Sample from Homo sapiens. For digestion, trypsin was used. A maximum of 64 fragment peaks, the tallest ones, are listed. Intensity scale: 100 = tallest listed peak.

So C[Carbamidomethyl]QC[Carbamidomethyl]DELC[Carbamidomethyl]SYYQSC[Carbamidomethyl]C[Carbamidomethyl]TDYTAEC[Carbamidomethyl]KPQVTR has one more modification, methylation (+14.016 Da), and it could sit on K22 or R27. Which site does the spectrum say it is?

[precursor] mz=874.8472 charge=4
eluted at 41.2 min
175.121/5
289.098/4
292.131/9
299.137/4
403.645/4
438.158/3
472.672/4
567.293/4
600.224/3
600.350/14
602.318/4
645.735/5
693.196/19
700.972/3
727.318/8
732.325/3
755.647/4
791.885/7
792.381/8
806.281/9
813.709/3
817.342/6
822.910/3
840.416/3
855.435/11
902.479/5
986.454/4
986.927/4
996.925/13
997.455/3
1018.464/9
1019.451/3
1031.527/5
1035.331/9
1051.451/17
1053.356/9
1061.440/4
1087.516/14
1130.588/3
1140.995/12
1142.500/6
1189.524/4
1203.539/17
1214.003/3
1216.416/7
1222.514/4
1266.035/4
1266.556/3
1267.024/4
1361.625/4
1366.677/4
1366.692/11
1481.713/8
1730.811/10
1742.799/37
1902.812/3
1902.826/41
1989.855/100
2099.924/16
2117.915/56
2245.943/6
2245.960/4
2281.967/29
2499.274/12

Modified at K22: C[Carbamidomethyl]QC[Carbamidomethyl]DELC[Carbamidomethyl]SYYQSC[Carbamidomethyl]C[Carbamidomethyl]TDYTAEC[Carbamidomethyl]K[Methyl]PQVTR. Ion(s) y1 at 175.121 and y5 at 600.350: match for K22, no match for R27.

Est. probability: 85%
Identified fragments: [(175.121, "y1"), (600.350, "y5"), (902.479, "y7"), (1031.527, "y8"), (602.318, "y10^2+"), (1366.677, "y11"), (1481.713, "y12"), (791.885, "y13^2+"), (1742.799, "y14"), (1902.812, "y15"), (1989.855, "y16"), (2117.915, "y17"), (1140.995, "y18^2+"), (1222.514, "y19^2+"), (1266.035, "y20^2+"), (289.098, "b2"), (693.196, "b5"), (806.281, "b6"), (1053.356, "b8"), (1216.416, "b9"), (986.927, "y16-NH3^2+"), (2099.924, "y17-H2O"), (1214.003, "y19-NH3^2+"), (1035.331, "b8-H2O"), (292.131, "internal YQ"), (792.381, "y13^2+ iso1")]